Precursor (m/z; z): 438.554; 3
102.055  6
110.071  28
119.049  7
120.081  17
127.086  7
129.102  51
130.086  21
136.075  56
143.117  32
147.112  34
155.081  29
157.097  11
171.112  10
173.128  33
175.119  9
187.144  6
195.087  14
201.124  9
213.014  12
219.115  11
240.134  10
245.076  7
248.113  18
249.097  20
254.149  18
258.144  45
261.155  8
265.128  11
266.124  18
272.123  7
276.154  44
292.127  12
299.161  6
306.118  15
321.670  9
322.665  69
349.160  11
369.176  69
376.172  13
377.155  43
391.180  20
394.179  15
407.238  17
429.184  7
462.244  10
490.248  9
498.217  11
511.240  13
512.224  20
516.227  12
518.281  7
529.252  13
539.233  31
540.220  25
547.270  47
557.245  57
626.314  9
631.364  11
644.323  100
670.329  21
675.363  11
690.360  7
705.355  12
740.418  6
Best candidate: QHGAYLPGVDEK
Estimated probability: 99%
Alternatives: none found
PTMs: none
Theoretical neutral mass: 1312.6412 Da
Residues the ladder does not order: Q1-H2, G3-A4
Fragment annotation:
* 644.323 = y6
* 322.665 = y6++
* 369.176 = int PGVD
* 557.245 = b5
* 136.075 = immonium Y
* 129.102 = y1-H2O
* 547.270 = y5
* 258.144 = y2-H2O
* 276.154 = y2
* 377.155 = b4-NH3
* 147.112 = y1
* 539.233 = b5-H2O
* 155.081 = int PG
* 110.071 = immonium H
* 540.220 = b5-NH3
* 670.329 = b6
* 130.086 = y1-NH3
* 249.097 = b2-NH3
* 391.180 = y3
* 248.113 = b2-H2O
* 254.149 = int PGV
* 266.124 = b2
* 306.118 = b3-NH3
* 394.179 = b4
* 195.087 = int HG
* 511.240 = b10-NH3++
* 376.172 = b4-H2O
* 529.252 = a5
* 292.127 = int GAY
* 157.097 = int GV
* 498.217 = int PGVDE
* 490.248 = y4
* 626.314 = y6-H2O
* 245.076 = int DE
* 429.184 = int HGAY
* 272.123 = int GVD
* 127.086 = int PG-CO
* 102.055 = immonium E

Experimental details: Species in the dataset: Dictyostelium discoideum and Salmonella enterica subsp. enterica serovar Typhimurium str. 14028S. Conditions of this sample: fraction: gel slice 5. Enzymatic digestion was performed using trypsin. Acquisition: HCD on Q Exactive.